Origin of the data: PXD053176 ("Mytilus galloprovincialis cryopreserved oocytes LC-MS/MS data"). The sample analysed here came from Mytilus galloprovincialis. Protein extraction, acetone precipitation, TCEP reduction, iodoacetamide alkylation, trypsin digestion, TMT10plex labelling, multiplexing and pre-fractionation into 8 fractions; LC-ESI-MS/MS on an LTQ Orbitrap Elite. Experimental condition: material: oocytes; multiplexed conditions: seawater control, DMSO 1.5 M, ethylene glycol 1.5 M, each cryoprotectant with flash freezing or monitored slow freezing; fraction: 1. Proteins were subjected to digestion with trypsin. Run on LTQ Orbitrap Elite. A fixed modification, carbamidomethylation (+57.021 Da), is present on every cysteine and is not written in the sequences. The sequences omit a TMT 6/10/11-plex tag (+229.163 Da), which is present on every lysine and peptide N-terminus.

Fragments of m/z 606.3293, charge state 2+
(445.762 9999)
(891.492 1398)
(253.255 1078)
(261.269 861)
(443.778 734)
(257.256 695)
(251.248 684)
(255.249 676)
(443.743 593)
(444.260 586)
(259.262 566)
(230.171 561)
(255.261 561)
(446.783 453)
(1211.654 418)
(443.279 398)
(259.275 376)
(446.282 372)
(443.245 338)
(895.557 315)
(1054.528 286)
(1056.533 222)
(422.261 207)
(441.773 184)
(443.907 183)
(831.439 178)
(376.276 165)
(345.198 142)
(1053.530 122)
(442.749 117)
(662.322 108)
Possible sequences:
#1 DSTESSK - strong
Molecular formula: C44[13C]8H88N10[15N]2O20 | Bond coverage: 3 of 6 | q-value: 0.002 | Precursor neutral mass: 1210.644 Da | Residues whose order the peaks leave open: S2-E4
Peak identities: 376.276 is y_1; 345.198 is b_1; 662.322 is b_4; 446.282 is y_2-17; 1211.654 is precursor; 230.171 is whole tag